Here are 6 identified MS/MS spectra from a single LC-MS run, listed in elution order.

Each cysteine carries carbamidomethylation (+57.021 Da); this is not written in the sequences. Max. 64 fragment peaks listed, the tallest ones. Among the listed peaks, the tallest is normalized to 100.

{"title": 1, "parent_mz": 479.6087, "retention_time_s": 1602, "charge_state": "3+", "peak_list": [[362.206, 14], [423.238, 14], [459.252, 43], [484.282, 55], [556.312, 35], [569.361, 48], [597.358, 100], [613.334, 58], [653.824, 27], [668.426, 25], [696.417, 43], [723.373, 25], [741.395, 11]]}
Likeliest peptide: RPVMIVQGPPGTGK, probability 90%
What each peak is: y4 362.206 | y6 556.312 | y7 613.334 | y8 741.395 | b5 597.358 | a5 569.361

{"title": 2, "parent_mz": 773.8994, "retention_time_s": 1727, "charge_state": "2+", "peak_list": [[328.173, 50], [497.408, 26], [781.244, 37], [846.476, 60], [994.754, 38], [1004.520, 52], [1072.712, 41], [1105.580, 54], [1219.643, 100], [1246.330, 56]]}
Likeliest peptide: NNVNTSALTQSEIR, probability 90%
What each peak is: y7 846.476 | y9 1004.520 | y10 1105.580 | y11 1219.643

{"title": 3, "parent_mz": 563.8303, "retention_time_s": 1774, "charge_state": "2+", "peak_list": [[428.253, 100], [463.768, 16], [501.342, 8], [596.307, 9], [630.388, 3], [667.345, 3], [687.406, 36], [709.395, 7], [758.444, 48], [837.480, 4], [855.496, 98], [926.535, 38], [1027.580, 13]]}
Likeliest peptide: VTAPAGELQLK, probability 99%
What each peak is: y4 501.342 | y5 630.388 | y6 687.406 | y7 758.444 | y8 855.496 | y8++ 428.253 | y9 926.535 | y9++ 463.768 | y10 1027.580 | y8-H2O 837.480 | PAGELQ internal 596.307

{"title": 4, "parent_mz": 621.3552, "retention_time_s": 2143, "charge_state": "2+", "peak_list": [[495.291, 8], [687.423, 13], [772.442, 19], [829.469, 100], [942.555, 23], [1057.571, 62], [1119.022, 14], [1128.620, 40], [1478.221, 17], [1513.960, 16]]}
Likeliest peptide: IADIGPNIIMGK, probability 90%
What each peak is: y7 772.442 | y8 829.469 | y9 942.555 | y11 1128.620

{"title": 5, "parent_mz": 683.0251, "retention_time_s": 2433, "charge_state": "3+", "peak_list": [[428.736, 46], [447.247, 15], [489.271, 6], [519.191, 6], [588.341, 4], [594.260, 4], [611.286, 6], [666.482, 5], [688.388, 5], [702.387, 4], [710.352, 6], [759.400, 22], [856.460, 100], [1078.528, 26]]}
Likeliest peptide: WFLLQSTSDIPGNVENVK, probability 90%
What each peak is: y4 489.271 | y5 588.341 | y6 702.387 | y7 759.400 | y8 856.460 | y8++ 428.736 | b3 447.247 | b5 688.388 | b9 1078.528 | PGNVEN internal 611.286

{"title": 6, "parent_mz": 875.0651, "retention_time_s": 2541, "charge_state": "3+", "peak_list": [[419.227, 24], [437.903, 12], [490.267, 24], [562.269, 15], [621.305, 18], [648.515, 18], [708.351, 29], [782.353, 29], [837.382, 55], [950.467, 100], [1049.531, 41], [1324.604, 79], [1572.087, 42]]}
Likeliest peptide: SQQAFGYSSEDVQM(ox)VIESMASQGK, probability 90%
What each peak is: y4 419.227 | y5 490.267 | y6 621.305 | y8 837.382 | y9 950.467 | y10 1049.531 | b5 562.269 | b7 782.353

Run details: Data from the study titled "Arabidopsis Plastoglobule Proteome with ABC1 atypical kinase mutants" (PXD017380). The sample was taken from Arabidopsis thaliana. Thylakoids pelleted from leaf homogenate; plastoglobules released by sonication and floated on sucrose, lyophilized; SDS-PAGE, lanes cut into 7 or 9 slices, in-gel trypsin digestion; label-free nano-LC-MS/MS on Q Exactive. Protease for the digest: trypsin. Instrument of acquisition: Q Exactive.